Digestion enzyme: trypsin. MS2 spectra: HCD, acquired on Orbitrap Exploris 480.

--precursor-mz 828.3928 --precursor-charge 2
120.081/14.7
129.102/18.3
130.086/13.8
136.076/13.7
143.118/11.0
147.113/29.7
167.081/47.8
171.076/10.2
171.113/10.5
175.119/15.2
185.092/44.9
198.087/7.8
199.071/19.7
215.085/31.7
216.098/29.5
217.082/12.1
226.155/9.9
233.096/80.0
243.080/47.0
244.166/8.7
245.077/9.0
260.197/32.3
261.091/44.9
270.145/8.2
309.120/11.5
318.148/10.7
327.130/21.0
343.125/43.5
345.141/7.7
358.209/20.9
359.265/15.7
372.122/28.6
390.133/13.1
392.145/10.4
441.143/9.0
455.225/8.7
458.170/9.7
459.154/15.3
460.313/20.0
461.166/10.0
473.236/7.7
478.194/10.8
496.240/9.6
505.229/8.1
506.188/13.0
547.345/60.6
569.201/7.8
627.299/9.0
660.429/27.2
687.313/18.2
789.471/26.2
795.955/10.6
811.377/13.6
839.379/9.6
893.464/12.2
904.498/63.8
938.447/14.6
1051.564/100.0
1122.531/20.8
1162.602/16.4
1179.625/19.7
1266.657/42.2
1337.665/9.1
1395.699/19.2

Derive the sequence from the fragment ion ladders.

The precursor ion (m/z 828.3928, charge 2+) has a neutral mass of 1654.771 Da.

y series, reading in from the C-terminus, initial value water plus a proton (19.018):
y1 147.113: +128.095 = K
y2 260.197: +113.084 = L/I
y3 359.265: +99.068 = V
y4 460.313: +101.048 = T
y5 547.345: +87.032 = S
y6 660.429: +113.084 = L/I
y7 789.471: +129.042 = E
y8 904.498: +115.027 = D
y9 1051.564: +147.066 = F
y10 1179.625: +128.061 = Q
y11 1266.657: +87.032 = S
y12 1395.699: +129.042 = E
Remainder from the last y ion to MH+: 260.08 = perhaps E + M (order unknown)

b ladder, read from the N-terminal end, beginning with a proton (1.007):
b2 261.091: +260.084 = perhaps E + M (order unknown)
b3 390.133: +129.042 = E

Result: {260.084}ESQFDELSTVLK, incomplete where a mass is shown. L is written for L/I.

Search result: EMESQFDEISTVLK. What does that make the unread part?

260.084 Da is EM, whose residues add up to 260.083.
Total: 1654.776 Da calculated, 1654.771 Da from the precursor.

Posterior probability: 0.99
Peak identities: 120.081 = immonium F, 129.102 = y1-H2O, 130.086 = y1-NH3, 147.113 = y1, 198.087 = internal-SQ-H2O, 199.071 = internal-ES-H2O, 216.098 = internal-SQ, 217.082 = internal-ES, 233.096 = a2, 243.080 = b2-H2O, 245.077 = internal-DE, 260.197 = y2, 261.091 = b2, 327.130 = internal-ESQ-H2O, 345.141 = internal-ESQ, 359.265 = y3, 372.122 = b3-H2O, 390.133 = b3, 392.145 = internal-FDE, 459.154 = b4-H2O, 460.313 = y4, 478.194 = internal-SQFD, 505.229 = internal-FDEI, 547.345 = y5, 660.429 = y6, 789.471 = y7, 904.498 = y8, 1051.564 = y9, 1162.602 = y10-NH3, 1179.625 = y10, 1266.657 = y11, 1395.699 = y12